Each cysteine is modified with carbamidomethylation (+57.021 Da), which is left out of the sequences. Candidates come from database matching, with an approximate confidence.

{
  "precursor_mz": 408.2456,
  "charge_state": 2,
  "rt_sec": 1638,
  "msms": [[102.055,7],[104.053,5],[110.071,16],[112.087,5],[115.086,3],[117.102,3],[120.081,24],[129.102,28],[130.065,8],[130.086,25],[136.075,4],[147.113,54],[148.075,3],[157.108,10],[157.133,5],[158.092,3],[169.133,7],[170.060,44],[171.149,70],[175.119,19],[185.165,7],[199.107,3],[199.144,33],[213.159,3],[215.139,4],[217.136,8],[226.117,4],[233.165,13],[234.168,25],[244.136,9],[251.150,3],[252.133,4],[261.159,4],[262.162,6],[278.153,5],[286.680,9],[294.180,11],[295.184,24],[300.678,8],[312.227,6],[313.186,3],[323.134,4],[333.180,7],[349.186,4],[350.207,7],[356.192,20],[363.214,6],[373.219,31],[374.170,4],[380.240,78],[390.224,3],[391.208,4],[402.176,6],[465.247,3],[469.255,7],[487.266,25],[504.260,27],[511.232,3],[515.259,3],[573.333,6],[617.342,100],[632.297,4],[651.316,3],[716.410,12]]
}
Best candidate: VVLMPTR
Estimated confidence: 99%
Mods: none | Molecular formula: C36H66N10O9S | Calculated monoisotopic mass: 814.4735 Da | Precursor error: +3.9 ppm | Intensity explained: 38% | Cleavages seen: 5 of 6 | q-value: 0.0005 | Peptide ends: one end was not made by the enzyme | Residues the ladder does not order: P5-T6
Interpreted peaks: 104.053 [imm M], 112.087 [imm R-17], 157.108 [y1-18], 158.092 [y1-17], 171.149 [a2], 175.119 [y1], 199.144 [b2], 312.227 [b3], 356.192 [y3-17], 373.219 [y3], 504.260 [y4], 617.342 [y5], 716.410 [y6]

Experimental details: Digestion was done with trypsin. Mass spectrometer: Q Exactive HF-X.